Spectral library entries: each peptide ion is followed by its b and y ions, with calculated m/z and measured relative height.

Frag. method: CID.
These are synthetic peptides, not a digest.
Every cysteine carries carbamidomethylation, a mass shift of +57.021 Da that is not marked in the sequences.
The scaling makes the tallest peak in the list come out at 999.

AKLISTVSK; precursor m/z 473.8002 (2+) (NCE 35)
147.113	20	y1
200.139	280	b2
234.145	30	y2
313.223	130	b3
333.213	10	y3
426.307	90	b4
434.261	40	y4
438.282	170	y8++
513.340	10	b5
521.293	270	y5
634.377	500	y6
713.456	20	b7
747.461	999	y7
800.488	30	b8

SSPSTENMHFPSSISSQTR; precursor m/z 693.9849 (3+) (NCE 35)
481.749	67	y9++
578.289	200	y5
623.812	266	y11++
746.354	67	y13++
810.875	133	y14++
861.399	200	y15++
904.915	133	y16++
953.442	999	y17++
962.490	133	y9

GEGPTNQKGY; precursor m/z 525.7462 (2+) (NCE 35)
182.081	100	y1
187.071	50	b2
239.103	130	y2
244.093	30	b3
355.677	10	y6++
367.198	130	y3
404.203	240	y7++
406.698	30	b8++
432.714	999	y8++
435.209	330	b9++
442.193	30	b5
495.256	90	y4
497.235	20	y9++
556.236	20	b6
609.299	120	y5
684.295	50	b7
710.347	50	y6
807.400	80	y7
812.390	110	b8
864.421	180	y8
869.411	130	b9

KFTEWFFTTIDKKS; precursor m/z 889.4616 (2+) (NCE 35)
276.171	10	b2
362.240	100	y3
477.267	40	y4
506.261	30	b4
590.351	20	y5
691.398	40	y6
692.340	70	b5
751.880	60	y12++
772.893	20	b12++
792.446	60	y7
825.414	240	y13++
836.940	999	b13++
839.409	100	b6
939.515	100	y8
986.477	100	b7
1086.583	120	y9
1087.525	120	b8
1188.572	50	b9
1272.662	100	y10
1301.656	120	b10
1401.705	30	y11
1416.683	330	b11
1502.753	50	y12
1544.778	140	b12
1649.821	20	y13

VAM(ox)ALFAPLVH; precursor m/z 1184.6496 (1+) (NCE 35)
389.185	40	b4
465.282	999	y4
502.269	100	b5
536.319	340	y5
649.338	180	b6
683.388	220	y6
720.375	739	b7
796.472	60	y7
817.428	80	b8
867.509	40	y8
930.512	420	b9
1014.544	40	y9
1029.580	759	b10

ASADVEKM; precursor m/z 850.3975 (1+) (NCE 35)
278.153	200	y2
345.140	210	b4
407.196	300	y3
444.209	350	b5
506.264	390	y4
573.251	999	b6
621.291	220	y5
692.328	230	y6
701.346	480	b7
779.360	70	y7

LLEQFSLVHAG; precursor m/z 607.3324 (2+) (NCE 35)
227.175	210	b2
248.648	10	y5++
284.135	340	y3
356.218	110	b3
365.698	20	y7++
383.204	260	y4
429.727	20	y8++
484.277	170	b4
494.248	320	y9++
496.288	410	y5
534.298	310	b9++
550.790	999	y10++
569.816	210	b10++
583.320	470	y6
631.345	350	b5
718.377	160	b6
730.388	519	y7
831.461	110	b7
858.447	360	y8
930.529	350	b8
987.489	659	y9
1067.588	40	b9
1100.573	40	y10

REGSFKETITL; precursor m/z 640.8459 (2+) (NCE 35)
233.150	253	y2
286.151	80	b2
343.172	34	b3
346.234	34	y3
353.188	46	b6++
417.709	344	b7++
426.247	11	y7++
430.204	149	b4
447.281	34	y4
468.233	321	b8++
498.274	23	y9++
524.775	999	b9++
575.299	505	b10++
576.324	241	y5
577.273	666	b5
704.419	69	y6
705.368	586	b6
834.410	609	b7
851.487	23	y7
935.458	287	b8
995.541	23	y9
1048.542	471	b9
1124.583	23	y10

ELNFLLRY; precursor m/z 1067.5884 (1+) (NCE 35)
338.182	36	y2
357.177	54	b3
451.266	36	y3
504.245	143	b4
564.350	36	y4
617.329	125	b5
711.419	143	y5
730.413	71	b6
825.462	54	y6
886.515	999	b7
938.546	910	y7

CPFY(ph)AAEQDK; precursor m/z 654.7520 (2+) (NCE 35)
258.091	80	b2
262.140	160	y2
295.643	10	y5++
331.161	90	y6++
390.198	210	y3
405.159	270	b3
452.676	20	y7++
519.241	400	y4
526.210	999	y8++
574.737	669	y9++
590.278	699	y5
648.189	260	b4
661.315	460	y6
719.226	180	b5
790.263	140	b6
904.345	539	y7
919.306	290	b7
1047.364	140	b8
1051.413	569	y8
1148.466	80	y9
1162.391	360	b9